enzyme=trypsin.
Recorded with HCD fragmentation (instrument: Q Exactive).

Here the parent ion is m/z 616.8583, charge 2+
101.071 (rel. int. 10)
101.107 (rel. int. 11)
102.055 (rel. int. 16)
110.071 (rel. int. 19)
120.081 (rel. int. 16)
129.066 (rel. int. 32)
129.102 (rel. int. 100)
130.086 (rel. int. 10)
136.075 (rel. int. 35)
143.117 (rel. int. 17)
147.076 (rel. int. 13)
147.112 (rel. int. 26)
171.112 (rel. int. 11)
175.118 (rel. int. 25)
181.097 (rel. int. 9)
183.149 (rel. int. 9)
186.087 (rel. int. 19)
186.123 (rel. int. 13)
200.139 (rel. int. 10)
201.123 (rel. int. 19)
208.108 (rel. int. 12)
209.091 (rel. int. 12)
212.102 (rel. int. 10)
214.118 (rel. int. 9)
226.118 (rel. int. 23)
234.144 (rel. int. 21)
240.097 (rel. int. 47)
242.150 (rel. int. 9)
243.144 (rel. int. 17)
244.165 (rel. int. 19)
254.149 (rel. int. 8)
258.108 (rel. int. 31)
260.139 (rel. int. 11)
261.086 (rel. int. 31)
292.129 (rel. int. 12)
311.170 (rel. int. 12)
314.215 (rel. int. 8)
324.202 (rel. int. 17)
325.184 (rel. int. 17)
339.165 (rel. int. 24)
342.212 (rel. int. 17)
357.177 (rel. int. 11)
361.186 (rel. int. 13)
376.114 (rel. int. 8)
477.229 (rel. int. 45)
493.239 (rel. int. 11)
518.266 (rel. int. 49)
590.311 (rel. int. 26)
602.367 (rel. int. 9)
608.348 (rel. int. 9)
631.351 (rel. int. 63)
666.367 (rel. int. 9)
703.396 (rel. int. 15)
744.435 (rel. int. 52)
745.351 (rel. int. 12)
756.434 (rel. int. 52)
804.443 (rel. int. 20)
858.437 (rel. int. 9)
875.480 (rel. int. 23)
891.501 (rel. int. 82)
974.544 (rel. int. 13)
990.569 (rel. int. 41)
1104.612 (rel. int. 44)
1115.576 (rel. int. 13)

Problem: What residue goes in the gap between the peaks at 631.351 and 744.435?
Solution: Spacing 113.084 -> leucine or isoleucine (L/I), residue mass 113.084.

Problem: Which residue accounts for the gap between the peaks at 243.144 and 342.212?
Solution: Gap of 99.068 observed, consistent with residue mass 99.068 for valine (V).

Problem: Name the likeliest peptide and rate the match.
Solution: KNVFIIGATNR (prob. 99%)

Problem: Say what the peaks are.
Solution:
  101.107 a1
  120.081 F immonium
  175.118 y1
  226.118 b2-NH3
  242.150 int. IGA
  243.144 b2
  314.215 a3
  324.202 b3-H2O
  325.184 b3-NH3
  342.212 b3
  361.186 int. NVF
  518.266 y5
  602.367 b5
  608.348 parent-NH3^2
  631.351 y6
  744.435 y7
  891.501 y8
  990.569 y9
  1104.612 y10

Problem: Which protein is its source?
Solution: Transitional endoplasmic reticulum ATPase TER94 (TER94, Q7KN62), residues 612 to 622 (shared; other genes: 1).

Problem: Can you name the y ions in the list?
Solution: y1, y5, y6, y7, y8, y9 and y10.

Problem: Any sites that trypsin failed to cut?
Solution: The chain stayed uncut after K1, which makes 1.

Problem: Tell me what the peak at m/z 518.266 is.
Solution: m/z 518.266 = y5; the last 5 residues (GATNR), charge 1+.